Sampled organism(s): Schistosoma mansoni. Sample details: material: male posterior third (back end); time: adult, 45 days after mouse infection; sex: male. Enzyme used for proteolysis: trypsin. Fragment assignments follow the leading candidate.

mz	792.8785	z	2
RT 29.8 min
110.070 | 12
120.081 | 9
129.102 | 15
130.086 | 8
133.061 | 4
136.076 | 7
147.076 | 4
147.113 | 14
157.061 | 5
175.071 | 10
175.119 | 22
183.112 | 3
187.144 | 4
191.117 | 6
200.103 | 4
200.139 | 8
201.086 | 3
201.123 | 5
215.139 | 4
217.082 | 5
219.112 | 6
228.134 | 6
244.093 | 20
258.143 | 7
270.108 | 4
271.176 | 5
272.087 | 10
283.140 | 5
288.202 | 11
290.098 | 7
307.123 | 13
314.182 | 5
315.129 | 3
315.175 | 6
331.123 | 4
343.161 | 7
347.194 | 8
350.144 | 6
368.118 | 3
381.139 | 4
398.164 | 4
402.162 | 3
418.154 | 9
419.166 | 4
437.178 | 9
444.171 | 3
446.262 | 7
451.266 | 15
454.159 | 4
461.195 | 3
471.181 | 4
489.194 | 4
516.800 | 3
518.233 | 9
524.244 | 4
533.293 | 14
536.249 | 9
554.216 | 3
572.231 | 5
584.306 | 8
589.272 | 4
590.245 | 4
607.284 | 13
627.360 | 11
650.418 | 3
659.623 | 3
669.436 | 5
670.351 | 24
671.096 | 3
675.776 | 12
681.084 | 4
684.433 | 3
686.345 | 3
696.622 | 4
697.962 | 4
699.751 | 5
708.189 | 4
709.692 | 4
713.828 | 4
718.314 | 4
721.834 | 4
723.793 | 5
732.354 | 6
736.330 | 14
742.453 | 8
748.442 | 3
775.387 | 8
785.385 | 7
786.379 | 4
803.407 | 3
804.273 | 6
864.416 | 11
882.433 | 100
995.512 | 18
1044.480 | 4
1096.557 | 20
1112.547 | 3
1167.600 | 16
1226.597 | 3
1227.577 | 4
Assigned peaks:
147.113: y1 +K
347.194: y3 +AE
446.262: y4 +V
533.293: y5 +S
670.351: y6 +H
785.385: y7 +D
882.433: y8 +P
995.512: y9 +L
1096.557: y10 +T
1167.600: y11 +A
584.306: y11++
175.071: b2 +SS
290.098: b3 +D
418.154: b4 +Q
489.194: b5 +A
590.245: b6 +T
129.102: y1-H2O
130.086: y1-NH3
258.143: y2-H2O
864.416: y8-H2O
157.061: b2-H2O
272.087: b3-H2O
471.181: b5-H2O
572.231: b6-H2O
147.076: a2
187.144: int TL-CO
200.103: int QA
201.086: int AE
215.139: int TL
244.093: int DQ
315.129: int DQA
331.123: int SDQ
350.144: int PDH
402.162: int SDQA
437.178: int PDHS
536.249: int PDHSV
607.284: int PDHSVA
110.070: imm. H
Hits:
- SSDQATLPDHSVAEK	99%
Mods: none
Chemical formula: C65H105N19O27
Theoretical neutral mass: 1583.7427 Da
Precursor mass error: -0.2 ppm
Explained intensity: 55%
Cleavages seen: 12 of 14
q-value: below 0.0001
Precursor neutral mass: 1583.742 Da
Residues whose order the peaks leave open: A13-E14